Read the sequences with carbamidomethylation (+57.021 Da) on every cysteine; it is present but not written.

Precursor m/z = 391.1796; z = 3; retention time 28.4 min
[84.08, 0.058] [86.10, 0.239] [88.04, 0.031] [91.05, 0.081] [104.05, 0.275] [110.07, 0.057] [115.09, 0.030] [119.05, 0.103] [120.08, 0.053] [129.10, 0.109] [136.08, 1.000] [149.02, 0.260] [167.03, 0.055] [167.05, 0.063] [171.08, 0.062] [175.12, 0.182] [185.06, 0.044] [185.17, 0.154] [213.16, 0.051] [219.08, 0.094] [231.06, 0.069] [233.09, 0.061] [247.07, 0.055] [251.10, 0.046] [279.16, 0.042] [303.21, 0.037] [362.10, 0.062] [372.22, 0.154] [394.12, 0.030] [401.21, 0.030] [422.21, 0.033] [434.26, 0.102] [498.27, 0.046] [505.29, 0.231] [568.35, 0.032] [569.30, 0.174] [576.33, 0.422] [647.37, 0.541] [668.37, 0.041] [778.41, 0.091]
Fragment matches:
ion	m/z
immonium Y	136.08
y6	647.37
y5	576.33
immonium M	104.05
y4	505.29
y1	175.12
y3	434.26
int DM-CO	219.08
y7	778.41
int DD	231.06
int DDM	362.10
immonium K-NH3	84.08
int DM	247.07
a2	251.10
y2	303.21
immonium D	88.04
b3	394.12
Best hit: YDDMAAAMKR [99%]
Molecular formula: C48H78N14O16S2 | Calculated monoisotopic mass: 1170.5162 Da | Precursor mass error: +0.7 ppm | Share of listed intensity explained: 63% | Measured neutral mass: 1170.517 Da | Residues whose order the peaks leave open: Y1-D3

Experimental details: Organism(s): Schistosoma mansoni. The sample: material: esophageal fragment; time: adult, 45 days after mouse infection. The digestion used trypsin.